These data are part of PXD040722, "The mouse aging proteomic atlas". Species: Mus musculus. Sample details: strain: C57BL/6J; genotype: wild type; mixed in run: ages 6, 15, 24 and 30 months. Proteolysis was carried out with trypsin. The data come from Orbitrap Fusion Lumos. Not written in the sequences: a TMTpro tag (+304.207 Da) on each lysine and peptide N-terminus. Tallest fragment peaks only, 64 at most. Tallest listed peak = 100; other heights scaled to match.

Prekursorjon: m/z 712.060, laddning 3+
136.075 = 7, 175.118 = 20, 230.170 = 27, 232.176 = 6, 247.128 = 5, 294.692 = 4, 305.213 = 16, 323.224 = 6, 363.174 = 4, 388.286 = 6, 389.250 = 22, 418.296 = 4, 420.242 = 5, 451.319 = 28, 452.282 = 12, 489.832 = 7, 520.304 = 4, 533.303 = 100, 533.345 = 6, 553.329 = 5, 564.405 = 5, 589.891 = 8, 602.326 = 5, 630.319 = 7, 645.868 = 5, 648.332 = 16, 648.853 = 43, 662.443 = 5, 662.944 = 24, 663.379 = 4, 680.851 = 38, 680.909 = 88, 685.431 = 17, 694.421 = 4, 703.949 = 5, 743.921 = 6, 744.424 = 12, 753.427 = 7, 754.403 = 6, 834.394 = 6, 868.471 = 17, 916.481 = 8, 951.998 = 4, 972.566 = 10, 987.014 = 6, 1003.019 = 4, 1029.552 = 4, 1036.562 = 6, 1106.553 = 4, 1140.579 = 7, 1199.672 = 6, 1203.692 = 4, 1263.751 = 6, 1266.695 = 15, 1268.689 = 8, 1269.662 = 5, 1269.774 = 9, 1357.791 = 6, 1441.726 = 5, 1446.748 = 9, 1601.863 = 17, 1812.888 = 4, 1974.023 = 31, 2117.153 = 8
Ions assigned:
- 175.118: y1 +R
- 533.303: y5
- 648.332: y6 +N[+0.9840]
- 834.394: y8 +GE
- 1266.695: y9 +K
- 452.282: b1 +F
- 553.329: b2 +T
- 868.471: b5 +SLD
- 1357.791: b7 +KG
- 743.921: b8^2+ +E
- 1601.863: b9 +N[+0.9840]
- 630.319: y6-18
- 305.213: whole tag
Peptide: FTSLDKGEN[+0.9840]GTLSR [99%]
Mods: deamidation on N9; Chemical formula: C80[13C]14H154N20[15N]4O31; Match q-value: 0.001; Protein: Calcineurin B homologous protein 1 (Chp1, P61022); Taxon: Mus musculus; Precursor neutral mass: 2133.158 Da; Residues the ladder does not order: S3-D5, G10-S13